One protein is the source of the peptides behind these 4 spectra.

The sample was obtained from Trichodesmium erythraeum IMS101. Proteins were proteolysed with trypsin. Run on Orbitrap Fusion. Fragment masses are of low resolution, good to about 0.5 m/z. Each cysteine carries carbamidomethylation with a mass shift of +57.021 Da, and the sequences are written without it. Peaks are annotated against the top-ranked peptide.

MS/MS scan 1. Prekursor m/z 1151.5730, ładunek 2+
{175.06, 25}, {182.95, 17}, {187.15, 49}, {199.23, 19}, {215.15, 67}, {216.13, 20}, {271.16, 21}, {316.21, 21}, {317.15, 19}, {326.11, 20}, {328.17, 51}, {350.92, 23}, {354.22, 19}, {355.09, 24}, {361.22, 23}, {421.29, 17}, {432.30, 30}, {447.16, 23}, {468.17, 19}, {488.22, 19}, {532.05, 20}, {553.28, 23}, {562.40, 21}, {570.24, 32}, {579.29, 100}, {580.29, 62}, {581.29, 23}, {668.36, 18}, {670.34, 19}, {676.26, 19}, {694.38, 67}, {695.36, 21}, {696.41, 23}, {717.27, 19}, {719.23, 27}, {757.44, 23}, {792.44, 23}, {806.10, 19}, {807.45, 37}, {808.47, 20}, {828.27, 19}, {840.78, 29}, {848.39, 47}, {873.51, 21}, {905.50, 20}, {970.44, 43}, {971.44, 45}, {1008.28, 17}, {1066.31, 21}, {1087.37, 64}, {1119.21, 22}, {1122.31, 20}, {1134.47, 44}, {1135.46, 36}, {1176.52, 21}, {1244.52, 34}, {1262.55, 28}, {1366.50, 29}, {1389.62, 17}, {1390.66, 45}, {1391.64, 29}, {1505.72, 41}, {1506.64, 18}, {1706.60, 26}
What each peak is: 175.06 y1 | 187.15 a2 | 215.15 b2 | 328.17 b3 | 361.22 y3 | 432.30 y4 | 579.29 y5 | 676.26 y6-H2O | 694.38 y6 | 807.45 y7 | 808.47 y7 13C | 970.44 y8 | 1389.62 y11
Proposed peptide: TLIVGNAEDQQYYIDFASVR
Estimated confidence: 99%

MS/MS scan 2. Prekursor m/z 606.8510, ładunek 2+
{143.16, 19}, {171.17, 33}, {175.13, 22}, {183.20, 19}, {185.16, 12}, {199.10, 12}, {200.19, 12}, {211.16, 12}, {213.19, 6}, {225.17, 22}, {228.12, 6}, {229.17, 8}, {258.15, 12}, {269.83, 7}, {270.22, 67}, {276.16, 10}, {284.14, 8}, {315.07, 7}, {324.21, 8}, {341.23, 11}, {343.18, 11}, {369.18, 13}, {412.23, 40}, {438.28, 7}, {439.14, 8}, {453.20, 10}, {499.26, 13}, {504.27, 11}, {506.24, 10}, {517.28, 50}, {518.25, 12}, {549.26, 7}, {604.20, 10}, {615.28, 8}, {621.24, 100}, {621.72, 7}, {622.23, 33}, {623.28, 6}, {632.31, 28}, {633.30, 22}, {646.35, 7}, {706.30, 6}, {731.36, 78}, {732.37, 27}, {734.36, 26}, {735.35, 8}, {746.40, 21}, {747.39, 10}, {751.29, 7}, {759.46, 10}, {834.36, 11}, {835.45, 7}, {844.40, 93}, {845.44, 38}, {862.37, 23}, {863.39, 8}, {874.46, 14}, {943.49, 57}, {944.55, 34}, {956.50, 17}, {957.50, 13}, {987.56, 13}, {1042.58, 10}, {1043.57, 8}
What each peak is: 143.16 a2 | 171.17 b2 | 175.13 y1 | 270.22 b3 | 341.23 a4 | 369.18 b4 | 499.26 y4-H2O | 517.28 y4 | 518.25 y4 13C | 615.28 y5-NH3 | 632.31 y5 | 731.36 y6 | 732.37 y6 13C | 844.40 y7 | 845.44 y7 13C | 943.49 y8 | 944.55 y8 13C | 1042.58 y9 | 1043.57 y9 13C
Proposed peptide: GLVVIVDNLDR
Estimated confidence: 99%

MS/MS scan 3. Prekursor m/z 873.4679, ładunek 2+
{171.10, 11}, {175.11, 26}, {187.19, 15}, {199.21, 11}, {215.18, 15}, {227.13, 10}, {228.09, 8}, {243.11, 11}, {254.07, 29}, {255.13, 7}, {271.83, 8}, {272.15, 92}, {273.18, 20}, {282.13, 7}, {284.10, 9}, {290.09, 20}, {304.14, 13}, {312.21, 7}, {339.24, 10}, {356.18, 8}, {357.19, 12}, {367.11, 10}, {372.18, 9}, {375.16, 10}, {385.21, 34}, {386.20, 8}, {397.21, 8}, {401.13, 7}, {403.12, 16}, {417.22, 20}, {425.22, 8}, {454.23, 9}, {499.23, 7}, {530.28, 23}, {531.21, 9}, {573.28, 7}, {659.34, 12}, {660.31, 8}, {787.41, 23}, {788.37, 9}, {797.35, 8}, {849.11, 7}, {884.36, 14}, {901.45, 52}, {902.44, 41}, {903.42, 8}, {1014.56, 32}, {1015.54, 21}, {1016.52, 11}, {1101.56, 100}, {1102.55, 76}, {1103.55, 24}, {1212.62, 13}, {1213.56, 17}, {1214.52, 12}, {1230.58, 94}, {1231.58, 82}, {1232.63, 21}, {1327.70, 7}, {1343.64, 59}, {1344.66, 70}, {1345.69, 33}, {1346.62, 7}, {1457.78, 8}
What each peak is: 171.10 b2-H2O | 175.11 y1 | 272.15 b3-H2O | 290.09 b3 | 304.14 y2 | 375.16 a4 | 385.21 b4-H2O | 386.20 b4-H2O 13C | 403.12 b4 | 417.22 y3 | 530.28 y4 | 531.21 y4 13C | 659.34 y5 | 787.41 y6 | 788.37 y6 13C | 884.36 y7-NH3 | 901.45 y7 | 1014.56 y8 | 1015.54 y8 13C | 1101.56 y9 | 1102.55 y9 13C | 1212.62 y10-H2O | 1213.56 y10-NH3 | 1214.52 y10-NH3 13C | 1230.58 y10 | 1231.58 y10 13C | 1343.64 y11
Proposed peptide: TSTILESINQELLER
Estimated confidence: 99%

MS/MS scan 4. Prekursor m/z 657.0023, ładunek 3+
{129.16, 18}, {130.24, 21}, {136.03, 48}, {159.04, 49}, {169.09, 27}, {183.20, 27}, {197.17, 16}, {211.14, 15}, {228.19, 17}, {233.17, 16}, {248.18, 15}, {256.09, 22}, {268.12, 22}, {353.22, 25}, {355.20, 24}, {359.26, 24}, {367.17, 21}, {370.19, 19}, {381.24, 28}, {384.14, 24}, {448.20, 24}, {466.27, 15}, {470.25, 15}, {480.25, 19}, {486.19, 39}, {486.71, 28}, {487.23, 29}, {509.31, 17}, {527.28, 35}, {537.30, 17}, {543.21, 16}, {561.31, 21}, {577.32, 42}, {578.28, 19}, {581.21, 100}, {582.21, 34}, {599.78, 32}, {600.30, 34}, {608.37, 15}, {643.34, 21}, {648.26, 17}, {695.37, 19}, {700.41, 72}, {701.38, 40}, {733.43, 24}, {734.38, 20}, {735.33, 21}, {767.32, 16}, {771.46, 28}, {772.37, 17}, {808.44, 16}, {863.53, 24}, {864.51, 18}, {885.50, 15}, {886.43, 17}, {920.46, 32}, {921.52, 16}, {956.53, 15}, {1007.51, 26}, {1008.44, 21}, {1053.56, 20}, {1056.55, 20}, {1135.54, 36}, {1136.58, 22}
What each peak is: 129.16 y1-H2O | 159.04 W immonium | 248.18 y2 | 359.26 a3 or y3-H2O | 370.19 b3-NH3 | 384.14 b6 2+ | 448.20 y4 | 486.19 b8 2+ | 543.21 b9 2+ or y5-H2O | 561.31 y5 | 581.21 b5 | 582.21 b5 13C | 599.78 b10 2+ | 648.26 b11 2+ | 695.37 y12 2+ | 767.32 b6 | 771.46 y7 | 772.37 y7 13C | 885.50 y8 | 886.43 a7
Proposed peptide: DRDGHWFGINPLLAETK
Estimated confidence: 99%

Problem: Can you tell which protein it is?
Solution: KAP NTPase domain-containing protein (Tery_3770, Q10Y56).

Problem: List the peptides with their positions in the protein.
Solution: TLIVGNAEDQQYYIDFASVR (24-43), TSTILESINQELLER (189-203), GLVVIVDNLDR (215-225), DRDGHWFGINPLLAETK (427-443).

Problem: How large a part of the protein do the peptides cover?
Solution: Sequence coverage is 14% (63 of 455 residues).